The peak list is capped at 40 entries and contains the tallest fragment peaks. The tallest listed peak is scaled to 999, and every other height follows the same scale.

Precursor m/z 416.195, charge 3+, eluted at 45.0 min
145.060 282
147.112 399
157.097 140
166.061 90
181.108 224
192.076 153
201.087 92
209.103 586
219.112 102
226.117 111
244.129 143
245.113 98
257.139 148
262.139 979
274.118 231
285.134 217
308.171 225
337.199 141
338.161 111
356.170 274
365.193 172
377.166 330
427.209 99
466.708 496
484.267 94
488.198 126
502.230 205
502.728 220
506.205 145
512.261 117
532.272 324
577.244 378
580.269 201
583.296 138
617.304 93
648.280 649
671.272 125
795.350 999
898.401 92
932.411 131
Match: SGVAHFAAEDDK
Estimated probability: 99%
Modifications: none | Molecular formula: C53H79N15O20 | Intensity explained: 83% | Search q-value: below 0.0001 | Precursor neutral mass: 1245.563 Da | Order not fixed by the main ion series: none
Ion assignments:
* 795.350 = y7
* 262.139 = y2
* 648.280 = y6
* 209.103 = int AH
* 466.708 = y8 2+
* 147.112 = y1
* 577.244 = y5
* 377.166 = y3
* 145.060 = b2
* 356.170 = int AHF
* 308.171 = int VAH
* 181.108 = int AH-CO
* 502.728 = y9 2+ isotope
* 285.134 = int HF
* 502.230 = y9 2+
* 580.269 = y11 2+
* 365.193 = int GVAH
* 257.139 = int HF-CO
* 506.205 = y4
* 244.129 = b3
* 157.097 = int GV
* 932.411 = y8
* 488.198 = y4-H2O
* 226.117 = b3-H2O
* 219.112 = int FA
* 427.209 = int AHFA
* 245.113 = y2-NH3
* 201.087 = int AE

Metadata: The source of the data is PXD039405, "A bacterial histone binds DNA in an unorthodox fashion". Sample conditions: organism: Bdellovibrio bacteriovorus; material: cells; extract: whole cell extract; method: Q Exactive, HCD, 120 min gradient. The enzyme used for digestion was trypsin. Acquired with HCD fragmentation.